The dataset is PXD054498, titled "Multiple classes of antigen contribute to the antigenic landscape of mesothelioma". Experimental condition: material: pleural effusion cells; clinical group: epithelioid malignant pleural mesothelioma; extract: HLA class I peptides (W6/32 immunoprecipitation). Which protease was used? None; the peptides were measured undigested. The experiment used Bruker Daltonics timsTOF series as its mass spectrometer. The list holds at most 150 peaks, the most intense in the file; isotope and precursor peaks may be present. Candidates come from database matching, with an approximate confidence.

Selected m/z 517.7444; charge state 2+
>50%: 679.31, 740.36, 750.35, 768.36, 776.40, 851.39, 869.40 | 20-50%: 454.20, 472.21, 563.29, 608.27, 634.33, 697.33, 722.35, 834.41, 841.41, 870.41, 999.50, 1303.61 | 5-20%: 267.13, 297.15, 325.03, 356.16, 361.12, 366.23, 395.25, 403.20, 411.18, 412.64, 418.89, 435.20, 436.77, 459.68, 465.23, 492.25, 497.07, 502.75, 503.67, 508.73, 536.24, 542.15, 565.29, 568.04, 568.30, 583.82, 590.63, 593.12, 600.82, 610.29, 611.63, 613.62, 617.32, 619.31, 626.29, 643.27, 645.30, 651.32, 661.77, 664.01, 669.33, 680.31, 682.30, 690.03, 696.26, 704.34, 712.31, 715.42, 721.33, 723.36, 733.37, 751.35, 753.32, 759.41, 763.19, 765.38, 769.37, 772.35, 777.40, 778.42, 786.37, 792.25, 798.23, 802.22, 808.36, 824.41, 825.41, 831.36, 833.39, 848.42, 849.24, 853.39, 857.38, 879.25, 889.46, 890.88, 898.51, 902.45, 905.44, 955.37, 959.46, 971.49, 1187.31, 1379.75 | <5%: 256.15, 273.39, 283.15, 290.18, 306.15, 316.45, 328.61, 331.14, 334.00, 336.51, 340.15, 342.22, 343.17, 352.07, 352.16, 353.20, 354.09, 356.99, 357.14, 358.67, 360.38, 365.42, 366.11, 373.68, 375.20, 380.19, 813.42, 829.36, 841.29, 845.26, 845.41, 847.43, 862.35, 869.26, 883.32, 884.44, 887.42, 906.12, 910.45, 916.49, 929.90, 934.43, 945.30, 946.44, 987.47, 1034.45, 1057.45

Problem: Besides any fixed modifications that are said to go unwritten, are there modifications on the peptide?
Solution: No modification to report.

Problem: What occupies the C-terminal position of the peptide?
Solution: Phenylalanine (F).

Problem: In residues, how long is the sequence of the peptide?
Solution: 10 amino acid residues.

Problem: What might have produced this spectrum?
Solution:
#1 EEGRPGAATF (prob. 0.99)

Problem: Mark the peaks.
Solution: y2 = 267.13 | internal PGAA = 297.15 | b7-H2O^2 = 340.15 | internal EGR = 343.17 | y8-NH3^2 = 380.19 | b9^2 = 435.20 | b4-H2O = 454.20 | b4 = 472.21 | y6 = 563.29 | b6-H2O = 608.27 | b6 = 626.29 | a7 = 669.33 | b7-H2O = 679.31 | b7-H2O iso1 = 680.31 | b7 = 697.33 | a8 = 740.36 | b8-H2O = 750.35 | b8-H2O iso1 = 751.35 | b8 = 768.36 | b8 iso1 = 769.37 | y8 = 776.40 | y8 iso1 = 777.40 | a9 = 841.41 | b9-H2O = 851.39 | b9 = 869.40 | b9 iso1 = 870.41 | y9-H2O = 887.42 | y9 = 905.44

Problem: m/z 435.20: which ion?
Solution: The m/z 435.20 peak is b9^2, meaning the first 9 residues (EEGRPGAAT), charge 2+.

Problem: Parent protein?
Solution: Transcription factor E3 (TFE3, P19532), residues 468 to 477.

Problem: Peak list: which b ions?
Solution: b4, b6, b7, b8 and b9.

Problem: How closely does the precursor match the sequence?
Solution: Theoretical m/z = 517.7487, thus error = -8.3 ppm.